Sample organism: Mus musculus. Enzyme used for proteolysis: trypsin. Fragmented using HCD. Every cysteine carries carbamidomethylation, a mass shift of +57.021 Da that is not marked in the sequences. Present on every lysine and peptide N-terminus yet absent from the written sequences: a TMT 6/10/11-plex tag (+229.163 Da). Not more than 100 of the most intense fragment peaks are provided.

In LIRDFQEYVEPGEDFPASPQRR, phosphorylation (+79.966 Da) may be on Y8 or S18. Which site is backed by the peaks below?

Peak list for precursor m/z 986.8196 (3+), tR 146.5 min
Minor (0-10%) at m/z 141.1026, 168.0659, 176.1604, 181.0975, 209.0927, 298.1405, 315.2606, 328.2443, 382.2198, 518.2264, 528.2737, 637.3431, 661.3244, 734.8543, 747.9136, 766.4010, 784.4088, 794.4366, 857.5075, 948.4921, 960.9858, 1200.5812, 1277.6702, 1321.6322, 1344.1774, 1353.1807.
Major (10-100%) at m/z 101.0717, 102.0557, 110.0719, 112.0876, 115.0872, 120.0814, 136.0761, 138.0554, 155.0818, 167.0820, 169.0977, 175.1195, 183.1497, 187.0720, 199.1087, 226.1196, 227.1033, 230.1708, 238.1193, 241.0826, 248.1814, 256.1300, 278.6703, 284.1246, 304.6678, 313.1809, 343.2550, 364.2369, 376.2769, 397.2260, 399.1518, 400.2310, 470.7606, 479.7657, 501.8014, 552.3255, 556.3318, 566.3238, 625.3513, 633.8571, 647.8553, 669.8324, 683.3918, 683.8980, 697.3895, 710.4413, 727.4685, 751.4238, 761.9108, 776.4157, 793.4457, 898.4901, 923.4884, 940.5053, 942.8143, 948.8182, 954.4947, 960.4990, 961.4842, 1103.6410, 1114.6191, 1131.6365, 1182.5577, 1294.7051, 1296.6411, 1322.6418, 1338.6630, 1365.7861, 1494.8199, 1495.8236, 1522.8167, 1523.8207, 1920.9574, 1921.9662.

The modification lies on S18, hence LIRDFQEYVEPGEDFPAS(ph)PQRR. Looking at b(8)++ at 647.8553, b(9)++ at 697.3895 and b(10)++ at 761.9108, the match is with S18, not with Y8.

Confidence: very high
Annotation: 101.0717 is imm. Q, 102.0557 is imm. E, 112.0876 is imm. R-NH3, 120.0814 is imm. F, 136.0761 is imm. Y, 141.1026 is int(PA-CO), 155.0818 is int(PG), 169.0977 is int(PA), 175.1195 is y(1), 187.0720 is int(GE), 199.1087 is int(EP-CO), 209.0927 is int(EP-H2O), 226.1196 is int(PQ), 227.1033 is int(EP), 230.1708 is tag ion, 278.6703 is y(4)++, 284.1246 is int(EPG), 313.1809 is y(5)-H3PO4++, 315.2606 is a(1), 343.2550 is b(1), 364.2369 is b(4)++, 382.2198 is int(PQR), 397.2260 is y(7)-H3PO4++, 399.1518 is int(PGED), 470.7606 is y(8)-H3PO4++, 501.8014 is b(6)++, 528.2737 is y(9)-H3PO4++, 556.3318 is y(4), 566.3238 is b(7)++, 625.3513 is y(5)-H3PO4, 647.8553 is b(8)++, 669.8324 is y(12)-H3PO4++, 697.3895 is b(9)++, 710.4413 is b(4)-NH3, 727.4685 is b(4), 761.9108 is b(10)++, 793.4457 is y(7)-H3PO4, 857.5075 is b(5)-NH3, 940.5053 is y(8)-H3PO4, 960.9858 is b(14)++, 961.4842 is b(14)++ isotope, 1103.6410 is a(7), 1114.6191 is b(7)-NH3, 1131.6365 is b(7), 1277.6702 is b(8)-NH3, 1294.7051 is b(8), 1338.6630 is y(12)-H3PO4, 1494.8199 is a(10), 1495.8236 is a(10) isotope, 1522.8167 is b(10), 1523.8207 is b(10) isotope, 1920.9574 is b(14), 1921.9662 is b(14) isotope